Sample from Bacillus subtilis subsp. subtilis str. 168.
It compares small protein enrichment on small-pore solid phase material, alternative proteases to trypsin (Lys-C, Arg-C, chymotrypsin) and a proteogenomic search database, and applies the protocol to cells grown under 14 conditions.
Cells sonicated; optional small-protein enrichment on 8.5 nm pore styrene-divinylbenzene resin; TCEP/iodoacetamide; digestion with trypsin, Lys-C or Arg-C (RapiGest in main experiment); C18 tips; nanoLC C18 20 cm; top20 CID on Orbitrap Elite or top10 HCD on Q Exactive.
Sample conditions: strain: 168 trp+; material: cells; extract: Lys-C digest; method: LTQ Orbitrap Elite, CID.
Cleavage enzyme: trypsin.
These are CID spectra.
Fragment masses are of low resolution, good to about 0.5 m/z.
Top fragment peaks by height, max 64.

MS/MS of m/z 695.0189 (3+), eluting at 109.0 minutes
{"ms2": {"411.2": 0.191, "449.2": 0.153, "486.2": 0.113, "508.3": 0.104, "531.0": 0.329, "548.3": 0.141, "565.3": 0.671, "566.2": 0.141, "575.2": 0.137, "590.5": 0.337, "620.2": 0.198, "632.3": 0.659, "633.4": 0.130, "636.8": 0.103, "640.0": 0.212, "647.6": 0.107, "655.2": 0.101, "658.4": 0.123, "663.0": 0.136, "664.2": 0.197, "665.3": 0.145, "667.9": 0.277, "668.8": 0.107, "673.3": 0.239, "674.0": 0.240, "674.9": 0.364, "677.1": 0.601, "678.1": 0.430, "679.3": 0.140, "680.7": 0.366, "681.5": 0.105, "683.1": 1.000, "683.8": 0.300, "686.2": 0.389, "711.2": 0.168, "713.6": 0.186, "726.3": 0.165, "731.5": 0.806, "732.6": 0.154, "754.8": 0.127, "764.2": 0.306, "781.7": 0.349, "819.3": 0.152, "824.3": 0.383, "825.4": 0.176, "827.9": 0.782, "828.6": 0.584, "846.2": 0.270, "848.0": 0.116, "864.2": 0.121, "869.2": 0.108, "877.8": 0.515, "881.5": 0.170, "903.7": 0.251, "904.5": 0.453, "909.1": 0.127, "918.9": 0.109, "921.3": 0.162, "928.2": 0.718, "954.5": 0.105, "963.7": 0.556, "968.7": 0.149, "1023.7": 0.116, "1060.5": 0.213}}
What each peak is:
mz,ion
411.2,b4-H2O
531.0,b9^2
575.2,y5
590.5,y10^2
632.3,y6
633.4,y6 isotope
640.0,y11^2
658.4,b6
677.1,b11^2
713.6,y12^2
726.3,b12^2
731.5,y7
732.6,y7 isotope
764.2,y13^2
827.9,y14^2
848.0,b15^2
877.8,y15^2
904.5,b8 or b16^2
928.2,y16^2
963.7,y17^2
1023.7,y9
1060.5,b9
Likeliest peptide: (+43.01)-NATVQTFVRYEVGEGIEK (prob. 80%) or another sequence or form (prob. 20%)